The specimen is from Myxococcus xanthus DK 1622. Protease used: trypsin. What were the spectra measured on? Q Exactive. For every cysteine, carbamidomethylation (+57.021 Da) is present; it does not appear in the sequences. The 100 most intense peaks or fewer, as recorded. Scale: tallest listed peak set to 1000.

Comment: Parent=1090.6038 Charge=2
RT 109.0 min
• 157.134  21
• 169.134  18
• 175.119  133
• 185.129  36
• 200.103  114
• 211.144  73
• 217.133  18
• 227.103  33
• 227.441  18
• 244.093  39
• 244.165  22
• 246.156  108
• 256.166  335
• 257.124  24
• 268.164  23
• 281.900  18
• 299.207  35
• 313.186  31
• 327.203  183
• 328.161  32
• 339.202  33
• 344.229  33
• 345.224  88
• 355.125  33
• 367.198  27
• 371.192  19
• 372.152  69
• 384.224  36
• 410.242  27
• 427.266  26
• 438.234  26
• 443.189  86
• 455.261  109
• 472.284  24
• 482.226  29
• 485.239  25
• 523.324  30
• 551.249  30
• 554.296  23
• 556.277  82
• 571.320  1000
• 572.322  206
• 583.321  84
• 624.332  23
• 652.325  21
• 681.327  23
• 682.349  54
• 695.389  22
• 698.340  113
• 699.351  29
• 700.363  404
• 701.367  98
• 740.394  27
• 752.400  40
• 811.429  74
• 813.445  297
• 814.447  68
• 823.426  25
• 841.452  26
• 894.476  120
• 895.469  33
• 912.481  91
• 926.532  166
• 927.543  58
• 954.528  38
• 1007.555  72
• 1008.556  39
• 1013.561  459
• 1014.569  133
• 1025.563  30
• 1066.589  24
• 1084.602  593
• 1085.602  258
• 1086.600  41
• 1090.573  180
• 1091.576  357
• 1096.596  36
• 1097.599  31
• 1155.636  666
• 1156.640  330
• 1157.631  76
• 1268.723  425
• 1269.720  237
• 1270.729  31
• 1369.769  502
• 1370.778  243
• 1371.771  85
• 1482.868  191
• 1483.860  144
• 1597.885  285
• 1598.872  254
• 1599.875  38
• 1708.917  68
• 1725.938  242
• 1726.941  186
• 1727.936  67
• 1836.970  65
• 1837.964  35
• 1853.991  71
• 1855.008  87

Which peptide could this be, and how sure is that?
AALAQQDLTLAASLLEPEVAR
Posterior probability: 99%
Other contenders: none found

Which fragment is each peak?
157.134 -> internal-AL-CO, 175.119 -> y1, 185.129 -> internal-AL, 200.103 -> internal-AQ, 227.103 -> internal-EP, 244.093 -> internal-QD, 246.156 -> y2, 256.166 -> b3, 257.124 -> internal-QQ, 299.207 -> a4, 313.186 -> internal-LAQ, 327.203 -> b4, 328.161 -> internal-AQQ, 345.224 -> y3, 372.152 -> internal-QQD, 384.224 -> internal-ALAQ, 427.266 -> a5, 438.234 -> b5-NH3, 443.189 -> internal-AQQD, 455.261 -> b5, 485.239 -> internal-QQDL, 554.296 -> y5-NH3, 571.320 -> y5, 572.322 -> y5 M+1, 583.321 -> b6, 681.327 -> b7-NH3, 682.349 -> y6-H2O, 698.340 -> b7, 700.363 -> y6, 701.367 -> y6 M+1, 811.429 -> b8, 813.445 -> y7, 814.447 -> y7 M+1, 894.476 -> b9-H2O, 912.481 -> b9, 926.532 -> y8, 927.543 -> y8 M+1, 1007.555 -> b10-H2O, 1008.556 -> b10-H2O M+1, 1013.561 -> y9, 1014.569 -> y9 M+1, 1025.563 -> b10, 1066.589 -> y10-H2O, 1084.602 -> y10, 1085.602 -> y10 M+1, 1086.600 -> y10 M+2, 1096.596 -> b11, 1097.599 -> b11 M+1, 1155.636 -> y11, 1156.640 -> y11 M+1, 1268.723 -> y12, 1269.720 -> y12 M+1, 1270.729 -> y12 M+2, 1369.769 -> y13, 1370.778 -> y13 M+1, 1371.771 -> y13 M+2, 1597.885 -> y15, 1708.917 -> y16-NH3, 1725.938 -> y16, 1726.941 -> y16 M+1, 1727.936 -> y16 M+2, 1836.970 -> y17-NH3, 1837.964 -> y17-NH3 M+1, 1853.991 -> y17, 1855.008 -> y17 M+1

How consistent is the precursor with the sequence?
Referenced to the computed m/z of 1090.5997, the error is +3.8 ppm.

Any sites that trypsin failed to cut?
It has none.